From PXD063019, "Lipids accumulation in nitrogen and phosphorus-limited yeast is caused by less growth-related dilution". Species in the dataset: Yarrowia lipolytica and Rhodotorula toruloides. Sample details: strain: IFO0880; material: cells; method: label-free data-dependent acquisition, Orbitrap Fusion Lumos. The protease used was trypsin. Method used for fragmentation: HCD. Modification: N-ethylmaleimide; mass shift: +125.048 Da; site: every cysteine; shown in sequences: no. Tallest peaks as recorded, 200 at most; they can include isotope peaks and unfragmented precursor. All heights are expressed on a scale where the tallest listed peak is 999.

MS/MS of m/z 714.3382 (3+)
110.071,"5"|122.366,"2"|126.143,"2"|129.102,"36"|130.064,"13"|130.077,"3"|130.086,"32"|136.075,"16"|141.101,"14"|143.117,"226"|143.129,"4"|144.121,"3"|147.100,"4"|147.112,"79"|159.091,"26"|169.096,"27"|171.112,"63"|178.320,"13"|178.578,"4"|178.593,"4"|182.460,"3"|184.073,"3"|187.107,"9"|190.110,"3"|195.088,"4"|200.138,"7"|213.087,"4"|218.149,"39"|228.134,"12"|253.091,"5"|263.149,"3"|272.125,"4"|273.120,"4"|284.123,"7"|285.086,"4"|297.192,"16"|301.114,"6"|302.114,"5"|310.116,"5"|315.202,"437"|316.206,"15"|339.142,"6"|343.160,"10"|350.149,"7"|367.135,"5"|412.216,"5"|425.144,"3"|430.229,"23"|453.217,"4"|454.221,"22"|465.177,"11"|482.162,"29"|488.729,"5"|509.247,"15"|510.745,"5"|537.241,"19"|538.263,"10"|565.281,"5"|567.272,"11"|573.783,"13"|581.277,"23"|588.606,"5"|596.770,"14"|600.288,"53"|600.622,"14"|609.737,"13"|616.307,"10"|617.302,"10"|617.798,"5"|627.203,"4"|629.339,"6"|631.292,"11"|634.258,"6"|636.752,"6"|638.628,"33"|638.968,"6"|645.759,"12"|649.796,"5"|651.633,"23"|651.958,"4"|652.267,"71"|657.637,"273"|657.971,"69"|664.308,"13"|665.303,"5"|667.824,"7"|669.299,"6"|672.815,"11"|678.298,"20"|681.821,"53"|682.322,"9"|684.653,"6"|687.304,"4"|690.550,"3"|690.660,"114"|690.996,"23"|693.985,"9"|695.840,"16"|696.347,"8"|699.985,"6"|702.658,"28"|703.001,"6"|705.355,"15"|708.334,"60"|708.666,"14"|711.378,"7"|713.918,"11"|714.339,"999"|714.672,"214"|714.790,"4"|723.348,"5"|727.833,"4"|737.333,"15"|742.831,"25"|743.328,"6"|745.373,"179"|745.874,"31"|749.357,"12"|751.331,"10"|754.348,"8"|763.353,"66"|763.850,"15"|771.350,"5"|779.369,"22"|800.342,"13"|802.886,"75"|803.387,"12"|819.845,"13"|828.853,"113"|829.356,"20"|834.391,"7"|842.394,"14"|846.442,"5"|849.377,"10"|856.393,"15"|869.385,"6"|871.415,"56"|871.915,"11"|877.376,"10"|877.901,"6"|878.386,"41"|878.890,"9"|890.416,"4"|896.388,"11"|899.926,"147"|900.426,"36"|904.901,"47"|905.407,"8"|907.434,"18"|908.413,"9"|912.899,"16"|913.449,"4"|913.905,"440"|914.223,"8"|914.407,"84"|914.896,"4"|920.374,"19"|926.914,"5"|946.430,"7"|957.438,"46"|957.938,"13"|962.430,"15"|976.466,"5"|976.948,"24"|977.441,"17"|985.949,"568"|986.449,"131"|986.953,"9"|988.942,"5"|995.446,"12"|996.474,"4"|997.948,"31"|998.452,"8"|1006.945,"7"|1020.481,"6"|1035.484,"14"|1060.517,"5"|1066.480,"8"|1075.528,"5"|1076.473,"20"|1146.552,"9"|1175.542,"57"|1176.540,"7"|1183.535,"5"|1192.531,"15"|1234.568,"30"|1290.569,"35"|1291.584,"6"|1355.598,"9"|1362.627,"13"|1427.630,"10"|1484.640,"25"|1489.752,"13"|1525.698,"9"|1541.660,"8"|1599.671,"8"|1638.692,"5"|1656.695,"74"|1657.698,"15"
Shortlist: {"AVGDGHDVRPAASEYWDPAK": "99%"}
Molecular formula: C94H137N27O31; Calculated mass: 2139.9974 Da; Share of listed intensity explained: 81%; Protein match: Carbamoyl phosphate synthase arginine-specific small chain (FGENESH: predicted gene_3.481, A0A0K3C8U1); Location: 180-199; Specificity: one end was not made by the enzyme
Assignments:
| m/z | ion |
|---|---|
| 110.071 | immonium H |
| 129.102 | y1-H2O |
| 130.086 | y1-NH3 |
| 136.075 | immonium Y |
| 141.101 | internal PA-CO |
| 143.117 | a2 |
| 144.121 | a2+i |
| 147.112 | y1 |
| 159.091 | immonium W |
| 169.096 | internal PA |
| 171.112 | b2 |
| 195.088 | internal GH |
| 200.138 | a3 |
| 213.087 | internal DP |
| 218.149 | y2 |
| 228.134 | b3 |
| 253.091 | internal HD |
| 272.125 | internal VGD |
| 284.123 | internal DPA |
| 297.192 | y3-H2O |
| 302.114 | internal WD |
| 310.116 | internal DGH |
| 315.202 | y3 |
| 316.206 | y3+i |
| 343.160 | b4 |
| 350.149 | internal YW |
| 367.135 | internal GDGH |
| 412.216 | y4-H2O |
| 425.144 | internal DGHD |
| 430.229 | y4 |
| 454.221 | b9^2 |
| 465.177 | internal YWD |
| 509.247 | a6 |
| 537.241 | b6 |
| 538.263 | b11^2 |
| 573.783 | b12^2 |
| 616.307 | y5 |
| 617.302 | b13^2 |
| 617.798 | b13^2+i |
| 634.258 | b7-H2O |
| 638.628 | y17^3 |
| 638.968 | y17^3+i |
| 652.267 | b7 |
| 657.637 | y18^3 |
| 657.971 | y18^3+i |
| 672.815 | b14-H2O^2 |
| 681.821 | b14^2 |
| 682.322 | b14^2+i |
| 690.660 | y19^3 |
| 690.996 | y19^3+i |
| 695.840 | y12^2 |
| 696.347 | y12^2+i |
| 708.334 | prec-H2O^3 |
| 708.666 | prec-H2O^3+i |
| 714.339 | prec^3 |
| 714.672 | prec^3+i |
| 745.373 | y13^2 |
| 745.874 | y13^2+i |
| 751.331 | b8 |
| 754.348 | b15-H2O^2 |
| 763.353 | b15^2 |
| 763.850 | b15^2+i |
| 779.369 | y6 |
| 802.886 | y14^2 |
| 803.387 | y14^2+i |
| 856.393 | b16^2 |
| 871.415 | y15^2 |
| 871.915 | y15^2+i |
| 890.416 | b9-NH3 |
| 899.926 | y16^2 |
| 900.426 | y16^2+i |
| 904.901 | b17-H2O^2 |
| 905.407 | b17-H2O^2+i |
| 907.434 | b9 |
| 908.413 | y7 |
| 913.905 | b17^2 |
| 914.407 | b17^2+i |
| 957.438 | y17^2 |
| 957.938 | y17^2+i |
| 962.430 | b18^2 |
| 976.948 | y18-H2O^2 |
| 985.949 | y18^2 |
| 986.449 | y18^2+i |
| 986.953 | y18^2+2i |
| 988.942 | b19-H2O^2 |
| 995.446 | y8 |
| 997.948 | b19^2 |
| 998.452 | b19^2+i |
| 1035.484 | y19^2 |
| 1066.480 | y9 |
| 1075.528 | b11 |
| 1146.552 | b12 |
| 1234.568 | y11 |
| 1362.627 | b14 |
| 1525.698 | b15 |